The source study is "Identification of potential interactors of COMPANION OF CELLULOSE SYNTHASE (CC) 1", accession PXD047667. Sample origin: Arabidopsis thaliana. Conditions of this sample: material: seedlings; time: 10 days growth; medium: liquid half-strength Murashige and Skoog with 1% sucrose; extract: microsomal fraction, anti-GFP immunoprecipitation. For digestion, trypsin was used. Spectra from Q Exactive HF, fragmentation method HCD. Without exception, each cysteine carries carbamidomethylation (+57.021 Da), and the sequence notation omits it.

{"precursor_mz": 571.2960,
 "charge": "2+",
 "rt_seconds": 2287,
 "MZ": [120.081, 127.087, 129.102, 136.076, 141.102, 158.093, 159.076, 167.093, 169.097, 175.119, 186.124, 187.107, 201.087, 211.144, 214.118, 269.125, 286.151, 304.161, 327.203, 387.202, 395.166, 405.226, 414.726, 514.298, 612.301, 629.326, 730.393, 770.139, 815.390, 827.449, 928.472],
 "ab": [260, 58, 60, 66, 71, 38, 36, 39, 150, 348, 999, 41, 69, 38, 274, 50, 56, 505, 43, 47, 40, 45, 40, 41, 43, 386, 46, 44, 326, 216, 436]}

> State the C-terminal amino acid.
R, arginine.

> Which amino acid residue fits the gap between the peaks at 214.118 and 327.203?
The residue matching the gap of 113.085 is leucine or isoleucine (L/I), residue mass 113.084.

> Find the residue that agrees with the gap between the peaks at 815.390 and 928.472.
The gap amounts to 113.082; the matching residue is leucine or isoleucine (L/I) at residue mass 113.084.

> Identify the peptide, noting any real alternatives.
NVLGEPIDER
Estimated probability: 99%

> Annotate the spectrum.
186.12: a2
304.16: y2
928.47: y8
629.33: y5
175.12: y1
815.39: y7
214.12: b2
286.15: y2-18
327.20: b3
612.30: y5-17
158.09: y1-17
211.14: PI internal